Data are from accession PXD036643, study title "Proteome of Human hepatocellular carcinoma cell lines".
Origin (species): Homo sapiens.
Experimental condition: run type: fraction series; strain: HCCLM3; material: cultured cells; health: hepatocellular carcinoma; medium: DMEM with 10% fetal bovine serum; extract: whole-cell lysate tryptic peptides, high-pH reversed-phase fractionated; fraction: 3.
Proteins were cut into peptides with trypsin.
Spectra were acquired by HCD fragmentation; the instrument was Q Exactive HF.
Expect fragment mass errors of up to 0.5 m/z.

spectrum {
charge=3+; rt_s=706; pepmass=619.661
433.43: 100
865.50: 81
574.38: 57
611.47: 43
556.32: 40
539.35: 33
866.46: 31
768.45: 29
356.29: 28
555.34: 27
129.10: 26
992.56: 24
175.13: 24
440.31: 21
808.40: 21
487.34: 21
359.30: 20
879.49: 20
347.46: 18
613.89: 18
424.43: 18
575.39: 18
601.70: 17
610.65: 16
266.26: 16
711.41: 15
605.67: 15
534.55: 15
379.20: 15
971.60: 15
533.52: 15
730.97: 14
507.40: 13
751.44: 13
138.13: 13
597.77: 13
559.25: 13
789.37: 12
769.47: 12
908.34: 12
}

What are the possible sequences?
KIHQEGDALPGHSKPSR
Certainty: very strong
Could also be: none found

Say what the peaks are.
175.13: y1
359.30: y3
487.34: y4
574.38: y5
711.41: y6
356.29: y6^2+
768.45: y7
865.50: y8
433.43: y8^2+
611.47: y12^2+
539.35: y15^3+
379.20: b3
507.40: b4
347.46: b6^2+
879.49: b8
440.31: b8^2+
992.56: b9
751.44: y7-NH3
424.43: y8-H2O^2+
730.97: y14-H2O^2+
808.40: b7 or y15^2+
613.89: precursor-H2O^3+
575.39: y5 isotope
769.47: y7 isotope
866.46: y8 isotope